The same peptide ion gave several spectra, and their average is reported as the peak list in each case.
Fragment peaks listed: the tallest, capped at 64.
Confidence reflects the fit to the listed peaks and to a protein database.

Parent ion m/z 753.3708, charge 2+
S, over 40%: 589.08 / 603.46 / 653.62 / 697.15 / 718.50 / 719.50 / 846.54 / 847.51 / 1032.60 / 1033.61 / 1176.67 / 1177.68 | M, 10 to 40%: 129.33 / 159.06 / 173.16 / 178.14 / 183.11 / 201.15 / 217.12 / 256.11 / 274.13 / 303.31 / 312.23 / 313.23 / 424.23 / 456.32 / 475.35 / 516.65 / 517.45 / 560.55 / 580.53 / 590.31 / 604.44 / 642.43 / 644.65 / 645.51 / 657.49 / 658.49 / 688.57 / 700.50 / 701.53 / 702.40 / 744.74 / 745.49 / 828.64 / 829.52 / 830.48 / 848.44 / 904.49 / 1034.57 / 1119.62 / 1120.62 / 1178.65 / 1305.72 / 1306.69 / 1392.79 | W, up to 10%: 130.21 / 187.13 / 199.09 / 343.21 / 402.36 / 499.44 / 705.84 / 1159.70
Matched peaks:
303.31	y2
402.36	y3
603.46	y5
718.50	y6
846.54	y7
1032.60	y8
1119.62	y9
560.55	y9++
1176.67	y10
589.08	y10++
1305.72	y11
653.62	y11++
1392.79	y12
697.15	y12++
201.15	b2
499.44	y4-NH3
700.50	y6-H2O
829.52	y7-NH3
183.11	b2-H2O
312.23	b3-H2O
456.32	b5-H2O
642.43	b6-H2O
173.16	a2
744.74	precursor-H2O++
159.06	imm W
604.44	y5 isotope
719.50	y6 isotope
830.48	y7-NH3 isotope
847.51	y7 isotope
1033.61	y8 isotope
1120.62	y9 isotope
1177.68	y10 isotope
1306.69	y11 isotope
Matches:
#1 LSEGSWQDSNVRK 0.99
Theoretical neutral mass: 1504.7270 Da; Backbone bonds with an ion: 10 of 12; Stretches of unproven order: S9-N10, R12-K13

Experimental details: The biological material was derived from Zea mays. Fragmentation type: HCD. Fragment masses are of low resolution, good to about 0.5 m/z.